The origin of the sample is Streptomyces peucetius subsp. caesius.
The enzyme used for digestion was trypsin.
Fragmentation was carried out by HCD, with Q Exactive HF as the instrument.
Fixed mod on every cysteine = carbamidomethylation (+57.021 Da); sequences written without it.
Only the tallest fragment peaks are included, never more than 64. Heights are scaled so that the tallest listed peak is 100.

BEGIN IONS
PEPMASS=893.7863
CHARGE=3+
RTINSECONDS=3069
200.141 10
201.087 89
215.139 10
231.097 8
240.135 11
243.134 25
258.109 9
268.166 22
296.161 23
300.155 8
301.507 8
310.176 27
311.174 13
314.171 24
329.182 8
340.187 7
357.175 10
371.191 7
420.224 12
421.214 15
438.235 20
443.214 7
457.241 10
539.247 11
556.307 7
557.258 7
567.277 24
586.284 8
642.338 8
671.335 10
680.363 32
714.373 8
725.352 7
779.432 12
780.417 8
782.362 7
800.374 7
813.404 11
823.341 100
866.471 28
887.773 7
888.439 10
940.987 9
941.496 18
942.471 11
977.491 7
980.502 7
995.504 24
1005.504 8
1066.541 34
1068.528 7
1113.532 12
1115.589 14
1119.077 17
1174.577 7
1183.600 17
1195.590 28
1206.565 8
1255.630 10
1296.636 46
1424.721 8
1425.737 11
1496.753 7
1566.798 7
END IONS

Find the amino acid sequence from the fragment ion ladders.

The precursor at m/z 893.7863 with charge 3+ has a neutral mass of 2678.337 Da.

Take water plus a proton (19.018) as the start and read the y series from the C-terminus:
y2 310.176: +291.158 = maybe K + Y; order not shown
y3 438.235: +128.059 = Q
y4 567.277: +129.042 = E
y5 680.363: +113.086 = L/I
y6 779.432: +99.069 = V
y7 866.471: +87.039 = S
y8 995.504: +129.033 = E
y9 1066.541: +71.037 = A
y10 1195.590: +129.049 = E
y11 1296.636: +101.046 = T
y12 1424.721: +128.085 = K
y14 1566.798: +142.077 = a mass that would fit A + A
Final y -> MH+: 1112.55 = unidentified residues

With a proton (1.007) as the starting point, the b ladder from the N-terminus reads:
b2 201.087: +200.080 = maybe A + E; order not shown
b3 314.171: +113.084 = L/I
b4 443.214: +129.043 = E
b? 557.258: +114.044 = a mass that would fit N, or G + G
b? 1113.532: +556.274 = unidentified residues

Combined: [200.080 Da]LE[114.044 Da][556.274 Da][142.077 Da]KTEAESVLEQ[291.158 Da]. These steps give only the mass of each gap. I and L are not distinguished.

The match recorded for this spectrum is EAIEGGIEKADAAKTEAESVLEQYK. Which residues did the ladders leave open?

EA weighs 200.080, for the gap of 200.080.
GG weighs 114.043, for the gap of 114.044.
IEKAD weighs 556.286, for the gap of 556.274.
AA weighs 142.074, for the gap of 142.077.
YK weighs 291.158, for the gap of 291.158.
The whole peptide comes to 2678.329 Da, against 2678.337 measured.

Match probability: 0.99
Annotation:
* 310.176 = y2
* 438.235 = y3
* 567.277 = y4
* 680.363 = y5
* 779.432 = y6
* 866.471 = y7
* 995.504 = y8
* 1066.541 = y9
* 1195.590 = y10
* 1296.636 = y11
* 1424.721 = y12
* 1566.798 = y14
* 940.987 = y17++
* 1005.504 = y18++
* 1119.077 = y21++
* 1183.600 = y22++
* 201.087 = b2
* 314.171 = b3
* 443.214 = b4
* 557.258 = b6
* 1113.532 = b11
* 1255.630 = b13
* 420.224 = y3-H2O
* 421.214 = y3-NH3
* 977.491 = y8-H2O
* 1174.577 = y22-H2O++
* 296.161 = b3-H2O
* 539.247 = b6-H2O
* 980.502 = b10-H2O
* 887.773 = p-H2O+++
* 200.141 = int. KA
* 215.139 = int. IE-CO
* 231.097 = int. TE
* 243.134 = int. IE
* 258.109 = int. EQ
* 300.155 = int. IEG
* 311.174 = int. EKA-H2O
* 329.182 = int. EKA
* 357.175 = int. IEGG
* 371.191 = int. LEQ
* 941.496 = y17++ iso1